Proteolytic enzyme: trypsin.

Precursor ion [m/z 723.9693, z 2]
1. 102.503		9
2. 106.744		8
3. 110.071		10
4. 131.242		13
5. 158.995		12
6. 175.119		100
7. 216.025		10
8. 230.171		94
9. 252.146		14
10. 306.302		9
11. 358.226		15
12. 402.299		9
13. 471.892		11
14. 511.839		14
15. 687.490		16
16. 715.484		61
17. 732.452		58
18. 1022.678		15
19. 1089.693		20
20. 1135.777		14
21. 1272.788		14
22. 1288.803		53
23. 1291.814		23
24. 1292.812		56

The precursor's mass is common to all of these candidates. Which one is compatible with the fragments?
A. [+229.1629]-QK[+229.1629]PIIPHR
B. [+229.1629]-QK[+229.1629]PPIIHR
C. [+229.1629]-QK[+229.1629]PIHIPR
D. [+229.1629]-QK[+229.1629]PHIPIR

B fits best. b and y ions that find a matching peak: 6 for A, 8 for B, 5 for C and 5 for D.

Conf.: high
Interpreted peaks: 175.119 is y1 | 732.452 is y6 | 1089.693 is y7 | 358.226 is b1 | 715.484 is b2 | 1022.678 is b5 | 511.839 is b5++ | 1135.777 is b6 | 687.490 is a2 | 110.071 is immonium H | 230.171 is intact tag